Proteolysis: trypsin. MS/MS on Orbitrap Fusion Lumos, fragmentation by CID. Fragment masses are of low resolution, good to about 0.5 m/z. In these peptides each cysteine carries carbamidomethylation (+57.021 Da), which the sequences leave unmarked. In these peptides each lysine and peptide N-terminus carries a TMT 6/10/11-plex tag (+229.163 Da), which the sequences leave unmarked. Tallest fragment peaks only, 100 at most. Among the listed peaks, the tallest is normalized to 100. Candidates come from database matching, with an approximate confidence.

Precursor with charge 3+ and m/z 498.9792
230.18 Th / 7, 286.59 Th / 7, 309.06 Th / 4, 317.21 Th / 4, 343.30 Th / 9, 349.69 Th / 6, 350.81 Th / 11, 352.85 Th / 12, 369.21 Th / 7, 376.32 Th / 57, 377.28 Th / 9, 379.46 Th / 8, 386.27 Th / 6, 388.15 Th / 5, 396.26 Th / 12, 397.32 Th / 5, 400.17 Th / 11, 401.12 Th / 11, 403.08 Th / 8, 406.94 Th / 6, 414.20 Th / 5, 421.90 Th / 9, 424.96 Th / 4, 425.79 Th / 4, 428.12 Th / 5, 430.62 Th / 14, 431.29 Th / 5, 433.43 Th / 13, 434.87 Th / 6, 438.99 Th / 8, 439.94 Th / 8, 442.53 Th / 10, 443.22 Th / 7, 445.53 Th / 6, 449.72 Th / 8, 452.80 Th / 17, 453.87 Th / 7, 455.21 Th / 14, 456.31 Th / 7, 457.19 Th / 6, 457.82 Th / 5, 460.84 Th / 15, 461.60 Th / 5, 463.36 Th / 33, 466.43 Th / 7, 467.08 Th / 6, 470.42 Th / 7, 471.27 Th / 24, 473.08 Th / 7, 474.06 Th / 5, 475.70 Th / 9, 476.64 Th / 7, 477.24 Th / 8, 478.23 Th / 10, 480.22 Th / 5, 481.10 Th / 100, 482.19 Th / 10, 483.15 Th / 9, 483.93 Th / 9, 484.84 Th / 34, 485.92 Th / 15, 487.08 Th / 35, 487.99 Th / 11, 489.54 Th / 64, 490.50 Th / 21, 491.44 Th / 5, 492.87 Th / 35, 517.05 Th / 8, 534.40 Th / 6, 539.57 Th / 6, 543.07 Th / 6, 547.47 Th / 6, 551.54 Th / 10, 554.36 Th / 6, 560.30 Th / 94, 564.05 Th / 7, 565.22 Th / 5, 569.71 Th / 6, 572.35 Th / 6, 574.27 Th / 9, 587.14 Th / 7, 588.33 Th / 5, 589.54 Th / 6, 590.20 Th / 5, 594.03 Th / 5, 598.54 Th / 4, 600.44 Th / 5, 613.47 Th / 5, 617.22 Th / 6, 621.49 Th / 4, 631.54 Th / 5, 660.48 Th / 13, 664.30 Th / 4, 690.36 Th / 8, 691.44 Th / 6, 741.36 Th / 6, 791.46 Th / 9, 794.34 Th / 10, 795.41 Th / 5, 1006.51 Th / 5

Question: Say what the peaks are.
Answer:
mz,ion
376.32,y1 +K
489.54,y2 +L
352.85,y4(2+) +SQ
477.24,y6(2+) +FT
343.30,b1 +L
690.36,b4 +LSF
791.46,b5 +T
396.26,b5(2+)
439.94,b6(2+) +S
1006.51,b7 +Q
560.30,b8(2+) +L
471.27,y2-18
551.54,b8-18(2+)
492.87,precursor-18(3+)
377.28,y1 M+1
490.50,y2 M+1

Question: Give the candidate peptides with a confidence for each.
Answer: LLSFTSQLK
Confidence: strong

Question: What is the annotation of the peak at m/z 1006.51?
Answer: Assignment for m/z 1006.51: b7, i.e. the first 7 residues (LLSFTSQ), charge 1+.

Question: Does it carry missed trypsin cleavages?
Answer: No, none.